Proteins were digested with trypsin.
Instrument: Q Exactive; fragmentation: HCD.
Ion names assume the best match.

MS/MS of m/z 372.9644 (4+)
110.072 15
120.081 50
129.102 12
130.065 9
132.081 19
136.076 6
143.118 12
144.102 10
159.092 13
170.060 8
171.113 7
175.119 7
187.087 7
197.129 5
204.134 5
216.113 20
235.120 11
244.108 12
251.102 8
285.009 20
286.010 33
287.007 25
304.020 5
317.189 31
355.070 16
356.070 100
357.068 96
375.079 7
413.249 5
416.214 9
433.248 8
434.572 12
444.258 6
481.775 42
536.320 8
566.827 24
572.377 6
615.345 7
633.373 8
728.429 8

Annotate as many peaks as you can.
481.775 y9 2+ | 566.827 y11 2+ | 110.072 immonium H | 159.092 immonium W | 143.118 a2 | 416.214 y4 | 433.248 y8 2+ | 728.429 y7 | 171.113 b2 | 615.345 y6 | 204.134 y2

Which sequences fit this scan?
LGWGLPHIAKPDKG (0.99)